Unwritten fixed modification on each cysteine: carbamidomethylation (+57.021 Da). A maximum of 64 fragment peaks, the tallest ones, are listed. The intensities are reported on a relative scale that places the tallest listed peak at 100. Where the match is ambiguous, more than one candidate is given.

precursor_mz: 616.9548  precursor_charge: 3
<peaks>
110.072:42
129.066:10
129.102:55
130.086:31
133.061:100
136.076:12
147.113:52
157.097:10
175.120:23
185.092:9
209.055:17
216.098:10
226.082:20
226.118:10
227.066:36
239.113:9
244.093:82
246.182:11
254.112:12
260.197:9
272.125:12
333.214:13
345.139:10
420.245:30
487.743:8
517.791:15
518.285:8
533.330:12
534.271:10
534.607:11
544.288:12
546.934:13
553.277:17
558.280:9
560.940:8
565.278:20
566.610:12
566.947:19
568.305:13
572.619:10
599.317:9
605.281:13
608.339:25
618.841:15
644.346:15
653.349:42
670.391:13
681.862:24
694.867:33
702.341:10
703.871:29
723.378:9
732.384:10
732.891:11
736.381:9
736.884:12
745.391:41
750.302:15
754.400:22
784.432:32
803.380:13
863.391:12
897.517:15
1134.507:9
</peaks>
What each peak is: 147.113 = y(1); 246.182 = y(2); 333.214 = y(3); 420.245 = y(4); 533.330 = y(5); 670.391 = y(6); 784.432 = y(7); 897.517 = y(8); 517.791 = y(9)^2+; 618.841 = y(11)^2+; 702.341 = y(12)^2+; 803.380 = y(14)^2+; 244.093 = b(2); 345.139 = b(3); 129.102 = y(1)-18; 130.086 = y(1)-17; 703.871 = y(13)-98^2+; 754.400 = y(14)-98^2+; 226.082 = b(2)-18; 227.066 = b(2)-17; 216.098 = a(2); 239.113 = internal TH; 110.072 = immonium H
Interpretation: DQTTS(ph)TTHINHISSVK
Posterior probability: 0.95
PTMs: phosphorylation on S5 | Chemical formula: C73H122N23O31P | Error: +0.6 ppm | Explained intensity: 46% | Bond coverage: 13 of 15 | Source protein: Protein FAM171B (Fam171b, Q14CH0) | Position in protein: 401-416 | Protein's organism: Mus musculus | Measured neutral mass: 1847.843 Da | Order taken from the database: D1-Q2

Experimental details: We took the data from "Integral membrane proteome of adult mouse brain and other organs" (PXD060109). This one is from Mus musculus. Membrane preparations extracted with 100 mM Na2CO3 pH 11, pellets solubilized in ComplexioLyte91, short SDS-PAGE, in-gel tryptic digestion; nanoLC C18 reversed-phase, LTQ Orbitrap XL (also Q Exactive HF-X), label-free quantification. Experimental condition: genotype: wild type; material: forebrain; extract: integral membrane fraction (carbonate-extracted); time: adult. The digest was prepared with trypsin.